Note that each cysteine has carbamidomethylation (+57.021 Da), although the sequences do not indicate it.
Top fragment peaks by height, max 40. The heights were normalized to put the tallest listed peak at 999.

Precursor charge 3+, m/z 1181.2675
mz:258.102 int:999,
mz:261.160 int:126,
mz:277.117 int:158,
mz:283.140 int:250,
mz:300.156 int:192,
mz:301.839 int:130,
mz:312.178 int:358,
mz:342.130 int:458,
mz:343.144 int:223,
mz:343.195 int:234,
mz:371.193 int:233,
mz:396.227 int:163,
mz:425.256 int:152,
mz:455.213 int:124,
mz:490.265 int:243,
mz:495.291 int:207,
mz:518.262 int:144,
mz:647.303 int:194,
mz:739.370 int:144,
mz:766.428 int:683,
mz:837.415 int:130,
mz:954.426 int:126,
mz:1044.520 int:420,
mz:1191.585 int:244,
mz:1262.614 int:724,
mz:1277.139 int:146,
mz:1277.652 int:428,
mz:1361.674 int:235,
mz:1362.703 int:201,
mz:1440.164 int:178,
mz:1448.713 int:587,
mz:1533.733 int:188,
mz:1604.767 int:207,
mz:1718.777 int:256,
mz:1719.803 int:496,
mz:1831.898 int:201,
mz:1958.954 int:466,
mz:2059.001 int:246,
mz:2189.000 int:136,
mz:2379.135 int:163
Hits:
#1 AADLFEPNMPGQLVVQLNAGDVAFYDNNILHR, 90%
Modified residues: none
Chemical formula: C158H241N43O48S
Monoisotopic mass: 3540.7460 Da
Precursor mass error: +9.8 ppm
Protein match: Phytanoyl-CoA dioxygenase family protein (SMACR_03481, A0A8S8ZXQ5)
Residues: 180-211
Taxon: Sordaria macrospora
Observed mass: 3540.781 Da
Stretches of unproven order: A1-L4, P7-M9, P10-V14, V15-Q16, L17-N18, G20-D21, Y25-D26, N27-I29, H31-R32
Interpreted peaks:
mz:258.102 int:999 [n/a],
mz:261.160 int:126 [y4-NH3(2+)],
mz:277.117 int:158 [internal FE],
mz:283.140 int:250 [internal PGQ],
mz:300.156 int:192 [internal ADL],
mz:301.839 int:130 [n/a],
mz:312.178 int:358 [y2],
mz:342.130 int:458 [n/a],
mz:343.144 int:223 [internal PNM],
mz:343.195 int:234 [a4],
mz:371.193 int:233 [b4],
mz:396.227 int:163 [n/a],
mz:425.256 int:152 [y3],
mz:455.213 int:124 [n/a],
mz:490.265 int:243 [a5],
mz:495.291 int:207 [internal PGQLV],
mz:518.262 int:144 [b5],
mz:647.303 int:194 [b6],
mz:739.370 int:144 [n/a],
mz:766.428 int:683 [y6],
mz:837.415 int:130 [n/a],
mz:954.426 int:126 [n/a],
mz:1044.520 int:420 [y8],
mz:1191.585 int:244 [y9],
mz:1262.614 int:724 [y10],
mz:1277.139 int:146 [y23(2+)],
mz:1277.652 int:428 [y23(2+)+i],
mz:1361.674 int:235 [y11],
mz:1362.703 int:201 [n/a],
mz:1440.164 int:178 [n/a],
mz:1448.713 int:587 [n/a],
mz:1533.733 int:188 [y13],
mz:1604.767 int:207 [y14],
mz:1718.777 int:256 [n/a],
mz:1719.803 int:496 [n/a],
mz:1831.898 int:201 [y16],
mz:1958.954 int:466 [n/a],
mz:2059.001 int:246 [y18],
mz:2189.000 int:136 [n/a],
mz:2379.135 int:163 [n/a]

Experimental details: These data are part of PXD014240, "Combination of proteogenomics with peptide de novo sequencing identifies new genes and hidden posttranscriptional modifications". The sample analysed here came from Sordaria macrospora. Digestion protease: trypsin.